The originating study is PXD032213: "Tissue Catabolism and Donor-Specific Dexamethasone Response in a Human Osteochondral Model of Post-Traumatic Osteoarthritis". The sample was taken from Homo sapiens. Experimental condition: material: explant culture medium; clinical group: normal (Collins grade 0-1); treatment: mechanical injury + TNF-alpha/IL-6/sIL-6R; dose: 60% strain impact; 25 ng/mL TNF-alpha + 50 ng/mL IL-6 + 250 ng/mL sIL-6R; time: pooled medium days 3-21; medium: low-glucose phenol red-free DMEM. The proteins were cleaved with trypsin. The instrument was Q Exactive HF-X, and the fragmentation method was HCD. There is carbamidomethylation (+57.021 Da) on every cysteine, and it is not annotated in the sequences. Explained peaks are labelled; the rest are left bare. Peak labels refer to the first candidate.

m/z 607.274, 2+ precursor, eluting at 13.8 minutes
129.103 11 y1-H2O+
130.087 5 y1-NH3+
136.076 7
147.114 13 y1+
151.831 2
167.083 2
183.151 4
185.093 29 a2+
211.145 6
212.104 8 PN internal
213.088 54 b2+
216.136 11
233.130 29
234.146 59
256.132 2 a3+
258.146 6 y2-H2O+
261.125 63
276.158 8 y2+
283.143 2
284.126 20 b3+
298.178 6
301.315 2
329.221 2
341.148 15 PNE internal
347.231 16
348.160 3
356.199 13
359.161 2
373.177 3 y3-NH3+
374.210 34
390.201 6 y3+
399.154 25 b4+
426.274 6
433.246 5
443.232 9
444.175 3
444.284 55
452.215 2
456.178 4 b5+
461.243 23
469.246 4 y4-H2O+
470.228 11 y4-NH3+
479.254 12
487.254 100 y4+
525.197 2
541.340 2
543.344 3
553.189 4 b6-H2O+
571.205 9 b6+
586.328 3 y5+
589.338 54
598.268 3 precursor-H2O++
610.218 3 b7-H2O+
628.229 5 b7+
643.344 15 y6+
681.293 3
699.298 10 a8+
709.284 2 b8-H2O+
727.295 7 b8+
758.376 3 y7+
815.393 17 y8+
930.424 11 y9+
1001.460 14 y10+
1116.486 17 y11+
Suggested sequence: PDADGDGVPNEK (confidence 0.99)
Calculated monoisotopic mass: 1212.5259 Da | Bond coverage: 11 of 11 | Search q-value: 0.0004 | Protein match: Cartilage oligomeric matrix protein (COMP, P49747) | Residues: 314-325 | Organism: Homo sapiens | Precursor neutral mass: 1212.533 Da